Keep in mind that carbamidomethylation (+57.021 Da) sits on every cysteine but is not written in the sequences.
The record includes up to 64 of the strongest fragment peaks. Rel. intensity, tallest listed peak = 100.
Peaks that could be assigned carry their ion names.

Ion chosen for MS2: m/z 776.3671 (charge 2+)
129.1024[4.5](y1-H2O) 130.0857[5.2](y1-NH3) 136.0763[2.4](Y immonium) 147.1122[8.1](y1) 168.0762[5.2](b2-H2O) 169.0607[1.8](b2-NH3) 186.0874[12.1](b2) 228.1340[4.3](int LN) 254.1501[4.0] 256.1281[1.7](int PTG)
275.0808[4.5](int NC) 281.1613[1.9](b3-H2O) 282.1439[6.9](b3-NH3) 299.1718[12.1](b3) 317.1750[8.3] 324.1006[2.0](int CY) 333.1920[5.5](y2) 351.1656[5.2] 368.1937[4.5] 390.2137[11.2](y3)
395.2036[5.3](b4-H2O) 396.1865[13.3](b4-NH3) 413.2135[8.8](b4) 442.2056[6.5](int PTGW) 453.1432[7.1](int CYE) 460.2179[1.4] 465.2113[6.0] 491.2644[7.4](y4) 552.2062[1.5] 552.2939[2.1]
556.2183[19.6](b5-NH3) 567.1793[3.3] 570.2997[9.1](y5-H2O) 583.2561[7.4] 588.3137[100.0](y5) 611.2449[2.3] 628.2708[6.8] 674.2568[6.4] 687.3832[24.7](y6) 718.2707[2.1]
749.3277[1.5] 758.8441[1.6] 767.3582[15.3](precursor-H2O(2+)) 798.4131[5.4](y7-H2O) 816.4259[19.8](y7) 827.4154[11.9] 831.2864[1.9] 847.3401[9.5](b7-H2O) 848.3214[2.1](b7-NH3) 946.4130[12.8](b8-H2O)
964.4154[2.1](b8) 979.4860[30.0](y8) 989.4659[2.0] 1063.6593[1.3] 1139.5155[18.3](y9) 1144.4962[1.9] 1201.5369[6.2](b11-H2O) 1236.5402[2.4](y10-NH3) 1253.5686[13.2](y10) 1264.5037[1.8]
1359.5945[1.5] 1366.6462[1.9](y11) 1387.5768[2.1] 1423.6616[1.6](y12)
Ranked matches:
1. QGLNCYEVPTGWK, probability 99%
Modified residues: only the fixed ones; Elemental formula: C69H102N18O21S; Monoisotopic mass: 1550.7188 Da; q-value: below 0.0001; Source protein: Phosphoglucomutase (SMACR_04221, A0A8S8ZTC5); Neutral mass: 1550.720 Da; Order not shown by the fragments: none

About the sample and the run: This sample is of Sordaria macrospora origin. The sample: strain: R19027 (wild type); genotype: wild type; genome: PRJNA391581; material: mycelium; time: 7 days; medium: BMM liquid medium; method: trypsin digestion, pH 8. The protease used was trypsin.